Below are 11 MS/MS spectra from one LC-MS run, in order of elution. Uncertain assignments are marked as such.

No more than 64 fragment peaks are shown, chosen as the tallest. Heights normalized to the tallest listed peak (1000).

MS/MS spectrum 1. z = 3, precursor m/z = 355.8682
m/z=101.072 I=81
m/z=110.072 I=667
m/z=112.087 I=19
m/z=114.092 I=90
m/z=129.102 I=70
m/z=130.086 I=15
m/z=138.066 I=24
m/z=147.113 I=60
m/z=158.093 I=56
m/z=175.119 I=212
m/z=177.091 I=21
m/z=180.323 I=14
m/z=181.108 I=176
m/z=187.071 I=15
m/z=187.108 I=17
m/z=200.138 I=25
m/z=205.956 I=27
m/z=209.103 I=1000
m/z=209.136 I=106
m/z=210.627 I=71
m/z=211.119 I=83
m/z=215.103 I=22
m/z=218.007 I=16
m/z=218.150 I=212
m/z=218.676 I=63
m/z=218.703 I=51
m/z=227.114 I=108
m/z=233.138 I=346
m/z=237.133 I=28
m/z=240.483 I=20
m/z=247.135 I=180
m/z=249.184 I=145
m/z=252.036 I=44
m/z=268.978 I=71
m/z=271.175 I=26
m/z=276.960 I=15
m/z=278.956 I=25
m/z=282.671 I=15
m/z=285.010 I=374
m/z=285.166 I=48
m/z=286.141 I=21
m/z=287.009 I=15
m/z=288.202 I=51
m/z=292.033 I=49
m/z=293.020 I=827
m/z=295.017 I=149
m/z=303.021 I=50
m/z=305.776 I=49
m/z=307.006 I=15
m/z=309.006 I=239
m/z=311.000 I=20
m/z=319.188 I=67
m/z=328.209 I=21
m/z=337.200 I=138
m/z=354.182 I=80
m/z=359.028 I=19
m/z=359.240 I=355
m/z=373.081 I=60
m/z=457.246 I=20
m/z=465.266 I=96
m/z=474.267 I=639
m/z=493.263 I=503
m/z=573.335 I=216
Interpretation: ARAH[+57.0215]VDALR
Match confidence: 55%
Not ruled out: [+57.0215]-ARAHVDALR (10%)
The peaks do not settle the modification site.
Annotated peaks, taking the likeliest candidate: 110.072 (imm. H); 112.087 (imm. R-NH3); 158.093 (y1-NH3); 175.119 (y1); 211.119 (b2-NH3); 247.135 (b4++); 271.175 (y2-NH3); 286.141 (int. VDA); 288.202 (y2); 354.182 (b6++); 359.240 (y3); 465.266 (a4); 474.267 (y4); 493.263 (b4); 573.335 (y5)

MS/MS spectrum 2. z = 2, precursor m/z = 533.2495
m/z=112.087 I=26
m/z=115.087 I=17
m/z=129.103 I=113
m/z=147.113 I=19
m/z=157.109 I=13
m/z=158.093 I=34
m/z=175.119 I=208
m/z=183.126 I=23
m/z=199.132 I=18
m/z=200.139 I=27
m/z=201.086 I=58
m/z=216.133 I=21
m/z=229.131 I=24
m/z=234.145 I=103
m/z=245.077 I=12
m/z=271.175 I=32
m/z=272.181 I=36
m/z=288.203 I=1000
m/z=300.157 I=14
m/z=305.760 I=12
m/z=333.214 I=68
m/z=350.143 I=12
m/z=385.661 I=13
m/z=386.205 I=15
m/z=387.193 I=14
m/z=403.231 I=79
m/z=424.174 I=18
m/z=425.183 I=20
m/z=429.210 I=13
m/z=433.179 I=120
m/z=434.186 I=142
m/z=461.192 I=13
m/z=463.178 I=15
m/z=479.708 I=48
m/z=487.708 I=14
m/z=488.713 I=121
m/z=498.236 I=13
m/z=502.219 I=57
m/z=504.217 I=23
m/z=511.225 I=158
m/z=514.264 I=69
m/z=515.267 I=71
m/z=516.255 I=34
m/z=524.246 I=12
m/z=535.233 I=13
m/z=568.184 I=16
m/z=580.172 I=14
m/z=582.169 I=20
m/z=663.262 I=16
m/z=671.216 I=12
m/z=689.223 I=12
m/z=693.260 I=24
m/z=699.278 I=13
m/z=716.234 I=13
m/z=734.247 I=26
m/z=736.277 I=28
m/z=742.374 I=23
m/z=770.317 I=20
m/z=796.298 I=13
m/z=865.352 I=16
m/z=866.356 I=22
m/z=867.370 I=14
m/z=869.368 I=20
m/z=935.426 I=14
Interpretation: AKPALEDLR with an iron(III) ion in place of three protons (+52.911 Da) (unlocalised)
Match confidence: 90%
Not ruled out: none
Annotated peaks: 112.087 (imm. R-NH3); 157.109 (y1-H2O); 158.093 (y1-NH3); 175.119 (y1); 200.139 (b2); 271.175 (y2-NH3); 288.203 (y2); 386.205 (y3-NH3); 403.231 (y3); 524.246 (p-H2O++); 663.262 (b6); 866.356 (y7)

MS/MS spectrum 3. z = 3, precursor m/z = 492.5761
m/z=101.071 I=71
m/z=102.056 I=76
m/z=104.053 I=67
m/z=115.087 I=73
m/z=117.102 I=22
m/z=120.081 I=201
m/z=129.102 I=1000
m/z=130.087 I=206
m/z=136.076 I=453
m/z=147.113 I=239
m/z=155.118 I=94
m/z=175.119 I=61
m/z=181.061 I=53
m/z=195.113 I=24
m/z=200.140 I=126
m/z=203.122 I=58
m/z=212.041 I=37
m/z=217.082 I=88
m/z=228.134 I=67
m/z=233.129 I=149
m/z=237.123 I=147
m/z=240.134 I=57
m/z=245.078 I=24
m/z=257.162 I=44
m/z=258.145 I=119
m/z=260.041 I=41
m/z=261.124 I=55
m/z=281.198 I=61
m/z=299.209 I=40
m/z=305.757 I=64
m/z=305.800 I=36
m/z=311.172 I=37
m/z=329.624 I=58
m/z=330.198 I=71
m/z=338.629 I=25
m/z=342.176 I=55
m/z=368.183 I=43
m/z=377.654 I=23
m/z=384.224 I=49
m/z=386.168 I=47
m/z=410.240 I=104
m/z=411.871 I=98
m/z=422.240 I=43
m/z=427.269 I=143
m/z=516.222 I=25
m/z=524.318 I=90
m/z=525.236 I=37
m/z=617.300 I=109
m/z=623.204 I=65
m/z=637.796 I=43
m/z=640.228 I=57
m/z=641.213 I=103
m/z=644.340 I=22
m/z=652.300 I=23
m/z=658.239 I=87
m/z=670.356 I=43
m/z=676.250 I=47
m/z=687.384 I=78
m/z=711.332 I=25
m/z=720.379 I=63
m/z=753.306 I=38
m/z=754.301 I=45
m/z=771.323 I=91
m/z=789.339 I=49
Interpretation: AKVQPYLDDFQK + an aluminium ion in place of three protons (+23.958 Da) (site open)
Match confidence: 90%
Not ruled out: none
Annotated peaks: 101.071 (imm. Q); 120.081 (imm. F); 129.102 (y1-H2O); 130.087 (y1-NH3); 136.076 (imm. Y); 147.113 (y1); 200.140 (b2); 228.134 (int. VQ); 233.129 (int. PY-CO); 257.162 (y2-H2O); 258.145 (y2-NH3); 261.124 (int. PY); 281.198 (b3-H2O); 299.209 (b3); 329.624 (y5-H2O++); 338.629 (y5++); 386.168 (y6-H2O++); 410.240 (b4-NH3); 422.240 (y3); 427.269 (b4); 516.222 (y8-H2O++); 524.318 (b5); 525.236 (y8++); 658.239 (y5-H2O); 670.356 (b6-NH3); 676.250 (y5); 687.384 (b6); 771.323 (y6-H2O); 789.339 (y6)

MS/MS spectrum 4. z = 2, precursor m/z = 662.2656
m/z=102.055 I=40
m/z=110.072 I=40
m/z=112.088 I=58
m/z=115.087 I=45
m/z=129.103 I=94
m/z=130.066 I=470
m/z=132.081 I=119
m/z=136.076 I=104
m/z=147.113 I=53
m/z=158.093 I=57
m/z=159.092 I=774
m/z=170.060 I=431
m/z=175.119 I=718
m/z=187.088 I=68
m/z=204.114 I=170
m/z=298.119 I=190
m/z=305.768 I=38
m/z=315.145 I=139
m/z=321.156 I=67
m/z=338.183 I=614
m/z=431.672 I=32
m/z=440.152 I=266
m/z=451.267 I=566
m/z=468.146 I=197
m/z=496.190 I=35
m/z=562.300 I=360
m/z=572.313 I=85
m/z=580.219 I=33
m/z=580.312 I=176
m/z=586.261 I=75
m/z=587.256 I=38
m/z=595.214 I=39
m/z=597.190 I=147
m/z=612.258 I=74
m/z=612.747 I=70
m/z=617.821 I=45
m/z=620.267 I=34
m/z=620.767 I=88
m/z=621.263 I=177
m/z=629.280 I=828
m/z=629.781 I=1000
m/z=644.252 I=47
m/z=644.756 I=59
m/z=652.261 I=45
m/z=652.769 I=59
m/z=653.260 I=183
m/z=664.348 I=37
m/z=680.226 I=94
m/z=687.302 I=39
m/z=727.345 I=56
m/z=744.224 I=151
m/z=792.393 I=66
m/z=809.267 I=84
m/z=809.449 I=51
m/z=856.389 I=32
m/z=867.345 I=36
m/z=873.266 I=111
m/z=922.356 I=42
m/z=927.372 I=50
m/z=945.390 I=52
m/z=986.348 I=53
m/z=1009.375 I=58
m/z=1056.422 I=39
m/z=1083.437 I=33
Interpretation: WQEEM[+15.9949]ELYR, carrying an aluminium ion in place of three protons (+23.958 Da) at an undetermined site
Match confidence: 90%
Not ruled out: none
Annotated peaks: 102.055 (imm. E); 112.088 (imm. R-NH3); 136.076 (imm. Y); 158.093 (y1-NH3); 159.092 (imm. W); 175.119 (y1); 298.119 (b2-NH3); 315.145 (b2); 321.156 (y2-NH3); 338.183 (y2); 440.152 (a3); 451.267 (y3); 468.146 (b3); 496.190 (y7-H2O++); 562.300 (y4-H2O); 580.312 (y4); 597.190 (b4); 653.260 (p-H2O++); 680.226 (b5-CH4SO); 727.345 (y5); 744.224 (b5); 792.393 (y6-CH4SO); 809.267 (b6-CH4SO); 856.389 (y6); 873.266 (b6); 922.356 (b7-CH4SO); 945.390 (y7-CH4SO); 986.348 (b7)

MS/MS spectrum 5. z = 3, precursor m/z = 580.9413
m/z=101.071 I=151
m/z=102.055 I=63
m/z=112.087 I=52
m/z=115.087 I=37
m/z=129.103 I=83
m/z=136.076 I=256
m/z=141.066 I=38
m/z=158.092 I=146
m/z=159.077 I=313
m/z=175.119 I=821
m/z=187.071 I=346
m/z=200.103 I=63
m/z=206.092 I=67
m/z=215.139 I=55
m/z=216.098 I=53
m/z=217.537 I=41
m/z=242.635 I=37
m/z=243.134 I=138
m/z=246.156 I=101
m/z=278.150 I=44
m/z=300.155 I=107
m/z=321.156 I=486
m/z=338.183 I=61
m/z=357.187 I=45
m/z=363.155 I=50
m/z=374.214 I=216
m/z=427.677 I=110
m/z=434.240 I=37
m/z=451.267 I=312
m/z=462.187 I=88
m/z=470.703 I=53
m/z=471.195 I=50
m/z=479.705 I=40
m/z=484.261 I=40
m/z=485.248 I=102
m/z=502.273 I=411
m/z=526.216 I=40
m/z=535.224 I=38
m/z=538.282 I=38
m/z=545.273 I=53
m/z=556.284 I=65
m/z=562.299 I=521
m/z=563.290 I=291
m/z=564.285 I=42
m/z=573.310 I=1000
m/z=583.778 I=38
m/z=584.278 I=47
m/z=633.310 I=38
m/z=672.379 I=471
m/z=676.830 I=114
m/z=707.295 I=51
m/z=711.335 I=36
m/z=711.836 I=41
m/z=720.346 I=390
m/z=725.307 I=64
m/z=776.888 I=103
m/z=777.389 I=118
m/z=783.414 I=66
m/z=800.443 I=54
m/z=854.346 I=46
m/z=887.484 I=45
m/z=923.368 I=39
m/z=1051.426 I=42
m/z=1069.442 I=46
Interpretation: DALSSVQESQVAQQAR + an aluminium ion in place of three protons (+23.958 Da) (site open)
Match confidence: 90%
Not ruled out: none
Annotated peaks: 101.071 (imm. Q); 112.087 (imm. R-NH3); 158.092 (y1-NH3); 159.077 (a2); 175.119 (y1); 187.071 (b2); 200.103 (int. AQ); 216.098 (int. SQ); 246.156 (y2); 300.155 (b3); 357.187 (y3-NH3); 374.214 (y3); 484.261 (y4-H2O); 485.248 (y4-NH3); 502.273 (y4); 556.284 (y5-NH3); 573.310 (y5); 672.379 (y6); 783.414 (y7-NH3); 800.443 (y7); 854.346 (b8); 923.368 (b9-H2O); 1051.426 (b10-H2O); 1069.442 (b10)

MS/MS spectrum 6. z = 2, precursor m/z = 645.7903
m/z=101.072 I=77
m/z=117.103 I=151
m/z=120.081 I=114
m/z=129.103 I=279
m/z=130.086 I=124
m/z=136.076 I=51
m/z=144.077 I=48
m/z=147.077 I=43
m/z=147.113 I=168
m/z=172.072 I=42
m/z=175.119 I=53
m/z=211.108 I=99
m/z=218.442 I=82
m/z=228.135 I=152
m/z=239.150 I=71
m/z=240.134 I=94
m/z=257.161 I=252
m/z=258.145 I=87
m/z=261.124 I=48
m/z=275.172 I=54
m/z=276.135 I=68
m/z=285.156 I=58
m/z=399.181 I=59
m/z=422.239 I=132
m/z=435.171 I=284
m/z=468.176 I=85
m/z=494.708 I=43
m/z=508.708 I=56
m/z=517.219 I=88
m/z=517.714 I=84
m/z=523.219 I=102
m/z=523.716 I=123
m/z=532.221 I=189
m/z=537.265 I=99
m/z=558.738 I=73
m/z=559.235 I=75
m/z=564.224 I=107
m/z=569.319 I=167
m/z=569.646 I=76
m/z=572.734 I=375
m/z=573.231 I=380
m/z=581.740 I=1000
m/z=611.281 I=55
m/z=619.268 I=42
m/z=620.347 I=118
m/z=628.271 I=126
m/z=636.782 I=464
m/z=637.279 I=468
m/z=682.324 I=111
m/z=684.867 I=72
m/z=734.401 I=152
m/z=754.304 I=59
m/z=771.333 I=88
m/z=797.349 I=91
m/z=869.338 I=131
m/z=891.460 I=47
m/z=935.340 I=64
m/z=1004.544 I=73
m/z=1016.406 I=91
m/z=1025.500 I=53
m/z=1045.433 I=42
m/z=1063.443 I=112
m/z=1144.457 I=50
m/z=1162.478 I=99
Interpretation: VQPYLDDFQK with a potassium ion in place of a proton (+37.956 Da) (unlocalised)
Match confidence: 90%
Not ruled out: none
Annotated peaks: 101.072 (imm. Q); 120.081 (imm. F); 129.103 (y1-H2O); 130.086 (y1-NH3); 136.076 (imm. Y); 147.113 (y1); 211.108 (b2-NH3); 228.135 (b2); 257.161 (y2-H2O); 258.145 (y2-NH3); 275.172 (y2); 422.239 (y3); 523.219 (y8-H2O++); 523.716 (y8-NH3++); 532.221 (y8++); 537.265 (y4); 636.782 (p-H2O++); 637.279 (p-NH3++); 754.304 (b6); 869.338 (b7); 1016.406 (b8); 1045.433 (y8-H2O); 1063.443 (y8); 1144.457 (b9)

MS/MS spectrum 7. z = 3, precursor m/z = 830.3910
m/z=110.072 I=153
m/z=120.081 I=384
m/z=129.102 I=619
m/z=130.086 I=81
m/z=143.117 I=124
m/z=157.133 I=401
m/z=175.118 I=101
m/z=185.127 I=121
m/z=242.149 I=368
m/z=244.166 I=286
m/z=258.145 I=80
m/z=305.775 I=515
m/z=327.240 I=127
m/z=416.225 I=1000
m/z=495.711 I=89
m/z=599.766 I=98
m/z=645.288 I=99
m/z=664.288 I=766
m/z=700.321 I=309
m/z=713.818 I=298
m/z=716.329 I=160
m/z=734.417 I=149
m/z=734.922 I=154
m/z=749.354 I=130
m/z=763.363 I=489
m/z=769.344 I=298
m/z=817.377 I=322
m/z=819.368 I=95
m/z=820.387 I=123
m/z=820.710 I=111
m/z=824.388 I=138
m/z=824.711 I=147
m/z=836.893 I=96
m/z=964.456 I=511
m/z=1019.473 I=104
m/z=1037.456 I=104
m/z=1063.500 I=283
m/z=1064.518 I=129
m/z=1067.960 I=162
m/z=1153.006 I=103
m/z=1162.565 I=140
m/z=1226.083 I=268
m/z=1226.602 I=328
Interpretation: ALGISPFHEHAEVVFTANDSGPR, carrying a potassium ion in place of a proton (+37.956 Da) at an undetermined site
Match confidence: 90%
Not ruled out: none
Annotated peaks: 110.072 (imm. H); 120.081 (imm. F); 157.133 (a2); 175.118 (y1); 185.127 (b2); 242.149 (b3); 258.145 (int. GIS); 416.225 (y4); 645.288 (y6); 664.288 (b12++); 713.818 (b13++); 716.329 (y7); 763.363 (b14++); 769.344 (y14++); 817.377 (y8); 824.388 (p-H2O+++); 824.711 (p-NH3+++); 836.893 (b15++); 964.456 (y9); 1037.456 (b19++); 1063.500 (y10); 1067.960 (y19++); 1153.006 (y21++); 1162.565 (y11)

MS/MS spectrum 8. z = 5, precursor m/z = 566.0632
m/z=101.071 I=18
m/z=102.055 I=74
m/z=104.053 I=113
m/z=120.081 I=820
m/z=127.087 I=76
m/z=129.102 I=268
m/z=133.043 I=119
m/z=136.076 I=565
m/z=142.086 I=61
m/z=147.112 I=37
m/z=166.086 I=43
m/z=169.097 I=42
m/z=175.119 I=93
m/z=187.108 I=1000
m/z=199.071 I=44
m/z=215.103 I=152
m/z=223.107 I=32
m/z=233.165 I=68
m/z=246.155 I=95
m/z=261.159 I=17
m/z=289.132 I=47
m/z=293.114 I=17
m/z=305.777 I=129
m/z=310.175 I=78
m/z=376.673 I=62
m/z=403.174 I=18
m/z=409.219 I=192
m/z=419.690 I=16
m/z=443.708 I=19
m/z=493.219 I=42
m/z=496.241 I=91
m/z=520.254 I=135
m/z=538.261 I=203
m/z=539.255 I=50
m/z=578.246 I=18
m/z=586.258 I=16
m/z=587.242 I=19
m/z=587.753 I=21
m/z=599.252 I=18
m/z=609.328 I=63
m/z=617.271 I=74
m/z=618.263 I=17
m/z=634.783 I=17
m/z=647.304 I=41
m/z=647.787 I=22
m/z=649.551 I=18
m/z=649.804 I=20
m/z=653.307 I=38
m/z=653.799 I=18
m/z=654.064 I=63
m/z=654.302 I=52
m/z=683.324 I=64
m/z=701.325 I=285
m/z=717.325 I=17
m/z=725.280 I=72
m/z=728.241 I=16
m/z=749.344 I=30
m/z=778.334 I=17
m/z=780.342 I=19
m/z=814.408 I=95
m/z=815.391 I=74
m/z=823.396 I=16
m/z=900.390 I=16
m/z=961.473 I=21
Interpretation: DVC[+57.0215]KNYAEAKDVFLGMFLYEYAR and an aluminium ion in place of three protons (+23.958 Da), position not fixed by the fragments
Match confidence: 90%
Not ruled out: none
Annotated peaks: 102.055 (imm. E); 104.053 (imm. M); 120.081 (imm. F); 133.043 (imm. C(cam)); 136.076 (imm. Y); 175.119 (y1); 187.108 (a2); 215.103 (b2); 233.165 (int. FL-CO); 246.155 (y2); 261.159 (int. FL); 289.132 (int. C[+57.0215]K); 403.174 (int. C[+57.0215]KN); 409.219 (y3); 419.690 (y6++); 493.219 (y7++); 578.246 (y9-H2O++); 587.242 (y9++); 599.252 (b5-H2O); 617.271 (b5); 634.783 (y10-H2O++); 647.787 (b11++); 717.325 (y11++); 725.280 (y5); 780.342 (b6)

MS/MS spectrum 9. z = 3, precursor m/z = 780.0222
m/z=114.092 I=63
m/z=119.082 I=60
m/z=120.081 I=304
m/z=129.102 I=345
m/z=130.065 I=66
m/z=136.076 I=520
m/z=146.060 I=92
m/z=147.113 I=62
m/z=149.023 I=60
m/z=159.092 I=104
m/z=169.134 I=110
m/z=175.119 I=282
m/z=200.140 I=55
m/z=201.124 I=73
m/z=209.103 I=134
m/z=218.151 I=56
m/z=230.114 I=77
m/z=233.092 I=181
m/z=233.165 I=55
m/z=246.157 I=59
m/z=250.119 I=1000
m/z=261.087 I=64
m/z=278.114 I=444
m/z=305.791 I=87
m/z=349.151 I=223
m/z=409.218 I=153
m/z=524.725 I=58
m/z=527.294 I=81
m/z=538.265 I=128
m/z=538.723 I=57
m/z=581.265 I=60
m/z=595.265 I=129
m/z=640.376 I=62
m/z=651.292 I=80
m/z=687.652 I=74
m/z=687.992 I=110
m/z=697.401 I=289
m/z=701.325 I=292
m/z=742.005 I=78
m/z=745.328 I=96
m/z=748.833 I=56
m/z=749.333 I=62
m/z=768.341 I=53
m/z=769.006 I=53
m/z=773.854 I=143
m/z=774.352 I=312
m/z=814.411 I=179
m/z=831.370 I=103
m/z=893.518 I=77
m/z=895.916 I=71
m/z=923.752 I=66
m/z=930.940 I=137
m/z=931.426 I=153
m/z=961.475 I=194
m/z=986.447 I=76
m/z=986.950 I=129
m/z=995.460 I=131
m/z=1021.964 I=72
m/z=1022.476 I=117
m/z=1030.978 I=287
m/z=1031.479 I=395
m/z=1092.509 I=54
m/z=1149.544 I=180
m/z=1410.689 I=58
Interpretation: NYAEAKDVFLGMFLYEYAR with a calcium ion in place of two protons (+37.947 Da) (unlocalised)
Match confidence: 90%
Not ruled out: none
Annotated peaks: 120.081 (imm. F); 136.076 (imm. Y); 175.119 (y1); 200.140 (int. AK); 246.157 (y2); 250.119 (a2); 261.087 (b2-NH3); 278.114 (b2); 349.151 (b3); 409.218 (y3); 538.265 (y4); 538.723 (b9++); 595.265 (b10++); 687.652 (y17+++); 687.992 (y17+++ 13C); 701.325 (y5); 742.005 (y18+++); 774.352 (p-NH3+++); 814.411 (y6); 831.370 (y13++); 930.940 (y15++); 961.475 (y7); 986.447 (y16-H2O++); 986.950 (y16-NH3++); 995.460 (y16++); 1021.964 (y17-H2O++); 1022.476 (y17-NH3++); 1030.978 (y17++); 1031.479 (y17++ 13C); 1092.509 (y8); 1149.544 (y9)

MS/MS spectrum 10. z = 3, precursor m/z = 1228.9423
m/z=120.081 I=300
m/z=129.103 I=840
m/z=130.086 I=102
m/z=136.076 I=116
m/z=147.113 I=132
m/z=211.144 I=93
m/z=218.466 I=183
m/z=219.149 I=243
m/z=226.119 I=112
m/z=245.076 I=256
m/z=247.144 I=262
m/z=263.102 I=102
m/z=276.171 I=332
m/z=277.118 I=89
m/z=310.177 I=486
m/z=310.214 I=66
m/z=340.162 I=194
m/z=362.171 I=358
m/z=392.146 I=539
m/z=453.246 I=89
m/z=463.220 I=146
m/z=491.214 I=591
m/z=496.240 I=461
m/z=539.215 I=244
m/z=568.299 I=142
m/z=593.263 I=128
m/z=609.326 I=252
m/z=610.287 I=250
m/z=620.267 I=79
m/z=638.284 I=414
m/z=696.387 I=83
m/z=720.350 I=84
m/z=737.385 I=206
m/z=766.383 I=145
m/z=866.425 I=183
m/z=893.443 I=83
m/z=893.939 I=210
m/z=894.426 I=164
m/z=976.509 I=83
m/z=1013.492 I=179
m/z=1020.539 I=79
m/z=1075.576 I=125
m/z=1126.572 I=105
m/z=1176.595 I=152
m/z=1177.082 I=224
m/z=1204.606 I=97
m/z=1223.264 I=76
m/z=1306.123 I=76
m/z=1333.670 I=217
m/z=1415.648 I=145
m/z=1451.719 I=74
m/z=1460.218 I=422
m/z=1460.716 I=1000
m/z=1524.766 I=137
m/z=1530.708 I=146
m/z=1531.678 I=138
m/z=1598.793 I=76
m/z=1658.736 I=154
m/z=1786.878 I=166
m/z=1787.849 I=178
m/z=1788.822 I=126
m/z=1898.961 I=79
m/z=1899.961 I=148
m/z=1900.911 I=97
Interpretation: VFDEFKPLVEEPQNLIKQN[+0.9840]C[+57.0215]ELFEQLGEYK
Match confidence: 65%
Not ruled out: VFDEFKPLVEEPQNLIKQ[+0.9840]NC[+57.0215]ELFEQLGEYK (15%); VFDEFKPLVEEPQN[+0.9840]LIKQNC[+57.0215]ELFEQLGEYK (10%); VFDEFKPLVEEPQ[+0.9840]NLIKQNC[+57.0215]ELFEQLGEYK (5%)
The peaks do not settle the modification site.
Annotated peaks, taking the likeliest candidate: 120.081 (imm. F); 129.103 (y1-H2O); 130.086 (y1-NH3); 136.076 (imm. Y); 147.113 (y1); 211.144 (int. PL); 219.149 (a2); 226.119 (int. PQ); 245.076 (int. DE); 247.144 (b2); 263.102 (int. FD); 276.171 (int. FK); 277.118 (int. EF); 310.177 (y2); 310.214 (int. PLV); 340.162 (int. PQN); 362.171 (b3); 392.146 (int. FDE); 453.246 (int. PQNL); 463.220 (a4); 491.214 (b4); 496.240 (y4); 539.215 (int. FDEF); 568.299 (int. PLVEE); 609.326 (y5); 610.287 (a5); 620.267 (b5-H2O); 638.284 (b5); 720.350 (y6-NH3); 737.385 (y6); 766.383 (b6); 866.425 (y7); 893.443 (b15++); 976.509 (b8); 1013.492 (y8); 1075.576 (b9); 1126.572 (y9); 1176.595 (y19++); 1204.606 (b10); 1223.264 (p-NH3+++); 1333.670 (b11); 1415.648 (y11); 1451.719 (y24-NH3++); 1460.218 (y24++); 1460.716 (y24++ 13C); 1658.736 (y13); 1898.961 (b16); 1899.961 (b16 13C)

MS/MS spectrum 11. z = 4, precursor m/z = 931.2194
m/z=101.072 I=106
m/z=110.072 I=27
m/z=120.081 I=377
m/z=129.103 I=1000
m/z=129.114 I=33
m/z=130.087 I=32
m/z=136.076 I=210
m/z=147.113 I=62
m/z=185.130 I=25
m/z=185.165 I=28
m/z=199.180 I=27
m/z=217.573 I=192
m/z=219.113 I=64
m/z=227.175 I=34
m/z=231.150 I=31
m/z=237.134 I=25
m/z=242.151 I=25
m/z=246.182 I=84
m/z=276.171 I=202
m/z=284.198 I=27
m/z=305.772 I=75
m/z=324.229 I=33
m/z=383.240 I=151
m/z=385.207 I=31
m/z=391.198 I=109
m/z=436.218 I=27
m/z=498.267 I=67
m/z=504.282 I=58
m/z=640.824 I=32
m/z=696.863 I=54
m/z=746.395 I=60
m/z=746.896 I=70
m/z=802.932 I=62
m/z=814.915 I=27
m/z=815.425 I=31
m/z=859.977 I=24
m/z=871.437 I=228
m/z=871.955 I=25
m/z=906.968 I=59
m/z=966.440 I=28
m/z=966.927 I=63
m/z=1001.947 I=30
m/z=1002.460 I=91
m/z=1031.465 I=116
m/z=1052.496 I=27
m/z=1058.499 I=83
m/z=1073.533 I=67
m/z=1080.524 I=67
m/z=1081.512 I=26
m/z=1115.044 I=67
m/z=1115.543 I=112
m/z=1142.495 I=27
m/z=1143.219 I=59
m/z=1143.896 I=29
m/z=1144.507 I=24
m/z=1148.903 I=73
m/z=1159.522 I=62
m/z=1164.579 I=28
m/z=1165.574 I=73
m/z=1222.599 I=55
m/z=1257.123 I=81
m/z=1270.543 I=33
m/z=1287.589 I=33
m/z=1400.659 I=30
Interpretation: unknown

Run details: Source organism: Homo sapiens. Cleavage enzyme: trypsin. Acquisition was done on Q Exactive.